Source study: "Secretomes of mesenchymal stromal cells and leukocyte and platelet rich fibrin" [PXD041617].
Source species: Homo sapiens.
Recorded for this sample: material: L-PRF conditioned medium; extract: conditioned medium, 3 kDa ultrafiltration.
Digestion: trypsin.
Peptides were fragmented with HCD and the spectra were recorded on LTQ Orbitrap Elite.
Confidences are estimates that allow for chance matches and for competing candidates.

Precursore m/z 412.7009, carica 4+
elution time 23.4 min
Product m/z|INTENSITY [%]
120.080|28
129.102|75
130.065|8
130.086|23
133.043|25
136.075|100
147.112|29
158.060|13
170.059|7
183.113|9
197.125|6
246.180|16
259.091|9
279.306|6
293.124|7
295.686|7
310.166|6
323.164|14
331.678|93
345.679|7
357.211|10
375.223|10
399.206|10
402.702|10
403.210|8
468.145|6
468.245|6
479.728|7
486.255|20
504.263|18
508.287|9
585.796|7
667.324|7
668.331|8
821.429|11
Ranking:
#1 KHELQANC[Carbamidomethyl]YEEVK (0.99)
PTMs: carbamidomethylation on C8
Calculated mass: 1646.7723 Da
Share of listed intensity explained: 61%
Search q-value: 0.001
Protein: Cofilin-1 (CFL1, P23528)
Species: Homo sapiens
Measured neutral mass: 1646.774 Da
Specificity: one end was not made by the enzyme
Order not shown by the fragments: K1-L4, Q5-N7
Assignments: y1-H2O = 129.102, y1-NH3 = 130.086, immonium C(cam) = 133.043, immonium Y = 136.075, y1 = 147.112, y2 = 246.180, internal-EE = 259.091, b5-NH3(2+) = 310.166, b6-NH3(2+) = 345.679, y3-H2O = 357.211, y3 = 375.223, b7-NH3(2+) = 402.702, y4-H2O = 486.255, y4 = 504.263, b4 = 508.287, y5 = 667.324, b7 = 821.429